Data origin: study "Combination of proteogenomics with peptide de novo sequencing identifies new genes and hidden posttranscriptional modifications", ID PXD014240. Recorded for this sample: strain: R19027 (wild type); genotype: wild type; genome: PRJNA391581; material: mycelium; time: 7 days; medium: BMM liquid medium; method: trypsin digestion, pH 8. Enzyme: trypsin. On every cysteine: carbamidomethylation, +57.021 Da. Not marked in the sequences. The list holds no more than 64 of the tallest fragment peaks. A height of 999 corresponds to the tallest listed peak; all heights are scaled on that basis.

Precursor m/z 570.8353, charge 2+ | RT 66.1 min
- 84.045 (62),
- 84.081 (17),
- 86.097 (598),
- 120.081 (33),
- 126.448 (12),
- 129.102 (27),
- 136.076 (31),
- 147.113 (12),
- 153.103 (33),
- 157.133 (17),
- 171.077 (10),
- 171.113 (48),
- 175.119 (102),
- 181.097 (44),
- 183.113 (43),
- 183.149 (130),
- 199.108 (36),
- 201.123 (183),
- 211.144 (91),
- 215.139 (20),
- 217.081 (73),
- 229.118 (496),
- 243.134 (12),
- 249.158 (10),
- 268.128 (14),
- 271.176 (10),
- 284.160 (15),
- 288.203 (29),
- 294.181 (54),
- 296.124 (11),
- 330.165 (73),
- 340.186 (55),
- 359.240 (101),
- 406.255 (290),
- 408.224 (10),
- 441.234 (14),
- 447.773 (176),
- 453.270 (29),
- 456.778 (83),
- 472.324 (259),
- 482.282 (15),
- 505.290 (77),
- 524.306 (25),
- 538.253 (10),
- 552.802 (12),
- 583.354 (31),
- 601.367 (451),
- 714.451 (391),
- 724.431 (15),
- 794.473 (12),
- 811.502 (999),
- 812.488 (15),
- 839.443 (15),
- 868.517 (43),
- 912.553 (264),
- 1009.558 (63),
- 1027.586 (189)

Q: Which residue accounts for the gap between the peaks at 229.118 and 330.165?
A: A gap of 101.047 fits threonine (T), residue mass 101.048.

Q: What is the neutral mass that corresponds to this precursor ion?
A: Using (m/z − 1.00728) × 2, the mass is 1139.656 Da.

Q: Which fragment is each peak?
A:
  175.119 y1 +R
  288.203 y2 +I
  359.240 y3 +A
  472.324 y4 +L
  601.367 y5 +E
  714.451 y6 +L
  811.502 y7 +P
  406.255 y7^2+
  912.553 y8 +T
  456.778 y8^2+
  1027.586 y9 +D
  229.118 b2 +ID
  330.165 b3 +T
  271.176 y2-NH3
  583.354 y5-H2O
  794.473 y7-NH3
  447.773 y8-H2O^2+
  505.290 y9-H2O^2+
  201.123 a2
  171.113 internal-TP-CO
  181.097 internal-TP-H2O
  183.149 internal-PL-CO
  199.108 internal-TP
  211.144 internal-PL
  215.139 internal-LE-CO
  217.081 internal-DT
  243.134 internal-LE
  340.186 internal-PLE
  441.234 internal-TPLE
  453.270 internal-PLEL
  524.306 internal-PLELA
  84.045 E-H2O immonium
  86.097 L/I immonium

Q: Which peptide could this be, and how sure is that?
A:
1) IDTPLELAIR: secure

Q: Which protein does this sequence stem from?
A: Phosphoketolase (SMACR_06396, A0A8S8ZI62), residues 741 to 750.

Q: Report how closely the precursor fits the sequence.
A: A theoretical m/z of 570.8348 puts the error at +0.9 ppm.

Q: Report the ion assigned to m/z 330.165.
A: m/z 330.165 = b3; the first 3 residues (IDT), charge 1+.